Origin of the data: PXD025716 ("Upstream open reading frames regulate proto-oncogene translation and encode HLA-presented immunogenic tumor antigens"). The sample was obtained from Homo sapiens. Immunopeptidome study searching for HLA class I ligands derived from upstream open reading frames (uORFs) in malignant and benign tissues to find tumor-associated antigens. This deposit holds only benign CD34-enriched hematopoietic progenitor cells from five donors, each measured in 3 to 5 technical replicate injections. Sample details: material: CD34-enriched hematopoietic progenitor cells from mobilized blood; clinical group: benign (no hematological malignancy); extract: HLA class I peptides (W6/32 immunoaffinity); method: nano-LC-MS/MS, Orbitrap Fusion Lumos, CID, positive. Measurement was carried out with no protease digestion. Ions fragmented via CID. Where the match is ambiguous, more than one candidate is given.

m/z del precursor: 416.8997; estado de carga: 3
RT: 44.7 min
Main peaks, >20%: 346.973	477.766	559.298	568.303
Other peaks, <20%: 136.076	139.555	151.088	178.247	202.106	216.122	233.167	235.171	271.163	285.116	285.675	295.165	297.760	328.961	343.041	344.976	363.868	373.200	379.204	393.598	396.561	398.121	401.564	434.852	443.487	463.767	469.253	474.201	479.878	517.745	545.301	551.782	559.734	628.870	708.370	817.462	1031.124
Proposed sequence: IRRDYLHYI, high
Precursor mass error: -0.2 ppm | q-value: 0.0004 | From protein: Small ribosomal subunit protein uS17 (RPS11, P62280)
Assignments: y2 at 295.165; y4 at 545.301; y5 at 708.370; y8 2+ at 568.303; y8 3+ at 379.204; b4 2+ at 271.163; b6 at 817.462; b7 2+ at 477.766; b8 2+ at 559.298; b7-NH3 2+ at 469.253; imm Y at 136.076